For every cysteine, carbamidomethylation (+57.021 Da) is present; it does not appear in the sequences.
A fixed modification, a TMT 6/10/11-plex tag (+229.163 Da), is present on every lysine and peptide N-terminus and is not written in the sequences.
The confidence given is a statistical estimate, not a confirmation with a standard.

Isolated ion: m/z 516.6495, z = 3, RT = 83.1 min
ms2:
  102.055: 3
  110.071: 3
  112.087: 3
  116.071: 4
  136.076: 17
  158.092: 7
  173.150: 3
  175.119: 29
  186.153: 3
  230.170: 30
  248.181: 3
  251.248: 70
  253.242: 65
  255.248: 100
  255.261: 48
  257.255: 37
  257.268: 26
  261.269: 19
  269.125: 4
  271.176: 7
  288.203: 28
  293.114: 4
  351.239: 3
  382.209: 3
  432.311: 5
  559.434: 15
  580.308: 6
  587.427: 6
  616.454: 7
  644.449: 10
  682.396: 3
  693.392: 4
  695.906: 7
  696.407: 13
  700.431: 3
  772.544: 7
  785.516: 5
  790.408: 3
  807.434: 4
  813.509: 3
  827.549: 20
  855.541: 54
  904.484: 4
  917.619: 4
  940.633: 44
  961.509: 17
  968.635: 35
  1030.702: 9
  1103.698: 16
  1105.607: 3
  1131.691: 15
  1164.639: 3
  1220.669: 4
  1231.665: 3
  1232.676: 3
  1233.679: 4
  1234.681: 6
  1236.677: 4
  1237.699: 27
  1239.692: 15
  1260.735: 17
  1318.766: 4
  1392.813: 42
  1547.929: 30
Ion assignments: {"102.06": "Imm-E", "112.09": "Imm-R-NH3", "136.08": "Imm-Y", "158.09": "y1-NH3", "175.12": "y1", "230.17": "tag ion", "269.13": "int(GPN)", "271.18": "y2-NH3", "288.20": "y2", "382.21": "int(GPNL)", "559.43": "a1", "580.31": "y4", "587.43": "b1", "616.45": "a2", "644.45": "b2", "693.39": "y5", "790.41": "y6-NH3", "807.43": "y6", "827.55": "a4", "855.54": "b4", "904.48": "y7", "940.63": "a5", "961.51": "y8", "968.64": "b5", "1103.70": "a6", "1131.69": "b6", "1260.74": "b7", "1547.93": "parent"}
Sequence: KGPNLYELR
P(correct): 99%
Modifications: only the fixed ones | From protein: Nipsnap homolog 1 (C. elegans) (A0A3Q2EI40) | Protein positions: 158-166 | Organism: Cyprinodon variegatus | Precursor neutral mass: 1546.927 Da

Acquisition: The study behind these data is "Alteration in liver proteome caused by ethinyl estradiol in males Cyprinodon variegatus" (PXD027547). The material is from Cyprinodon variegatus. Sample conditions: run type: fraction series; material: liver; sex: male; TMT mix: 5 ethinyl estradiol 100 ng/L pools and 5 solvent control (DMSO) pools; time: 7 days exposure. Proteolysis: trypsin. The instrument used was LTQ Orbitrap Elite.